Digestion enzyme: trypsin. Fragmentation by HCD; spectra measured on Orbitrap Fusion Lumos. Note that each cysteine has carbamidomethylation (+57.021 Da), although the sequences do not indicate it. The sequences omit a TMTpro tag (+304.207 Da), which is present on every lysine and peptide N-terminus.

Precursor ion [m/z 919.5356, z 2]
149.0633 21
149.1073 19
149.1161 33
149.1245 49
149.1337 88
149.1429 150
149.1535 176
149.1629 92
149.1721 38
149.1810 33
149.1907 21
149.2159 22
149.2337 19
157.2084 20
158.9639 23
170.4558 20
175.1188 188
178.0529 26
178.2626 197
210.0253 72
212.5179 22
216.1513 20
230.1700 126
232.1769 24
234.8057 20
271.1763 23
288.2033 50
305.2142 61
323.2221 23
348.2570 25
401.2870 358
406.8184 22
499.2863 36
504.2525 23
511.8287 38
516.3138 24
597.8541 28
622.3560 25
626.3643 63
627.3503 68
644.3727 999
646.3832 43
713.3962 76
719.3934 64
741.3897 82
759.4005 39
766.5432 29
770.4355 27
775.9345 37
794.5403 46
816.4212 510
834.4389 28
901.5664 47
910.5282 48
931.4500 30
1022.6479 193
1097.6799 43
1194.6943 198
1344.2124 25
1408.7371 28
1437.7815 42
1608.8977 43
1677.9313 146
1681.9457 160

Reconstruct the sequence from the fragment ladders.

Since the precursor at m/z 919.5356 has charge 2+, its neutral mass is 1837.057 Da.

From the C-terminus, the y series, with water plus one proton (19.018) as its origin:
y1 175.1188: +156.1010 = R
y2 288.2033: +113.0845 = L/I
y3 401.2870: +113.0837 = L/I
y4 516.3138: +115.0268 = D
y5 644.3727: +128.0589 = Q
y6 759.4005: +115.0278 = a mass that would fit D
y7 816.4212: +57.0207 = G
y8 931.4500: +115.0288 = D
Gap between the last y ion and the whole peptide (MH+): 906.61 = a gap (residues unknown)

From the N-terminus, the b series, with one proton (1.007) as its origin:
b2 794.5403: +793.5330 = a gap consistent with G + K(+304.21), after taking off the terminal +304.21
b4 1022.6479: +228.1076 = a gap consistent with D + L/I, or E + V, or M + P
b6 1194.6943: +172.0464 = a gap consistent with D + G
b8 1437.7815: +243.0872 = a gap consistent with D + Q, or E + N, or G + W
Beyond the last b ion, up to the whole peptide (MH+, less water): 382.27 = a gap (residues unknown)

From b 794.5403, y 931.4500 and the neutral mass: 113.08 = L/I

Result: <793.5330>LDG<115.0278>QDLLR, incomplete where a mass is shown. I and L are not distinguished.

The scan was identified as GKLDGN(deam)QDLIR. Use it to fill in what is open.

Gap 793.5330 -> (tmtpro)-GK(tmtpro) (793.531)
Gap 115.0278 -> N(deam) (115.027)
The whole peptide comes to 1837.055 Da, against 1837.057 measured.

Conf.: secure, 99%
Peak annotations:
mz,ion
175.1188,y1+
271.1763,y2-NH3+
288.2033,y2+
305.2142,tag ion
401.2870,y3+
499.2863,y4-NH3+
516.3138,y4+
597.8541,b6++
626.3643,y5-H2O+
627.3503,y5-NH3+
644.3727,y5+
719.3934,b8++
741.3897,y6-H2O+
759.4005,y6+
766.5432,a2+
775.9345,b9++
794.5403,b2+
816.4212,y7+
910.5282,precursor-H2O++
931.4500,y8+
1022.6479,b4+
1194.6943,b6+
1437.7815,b8+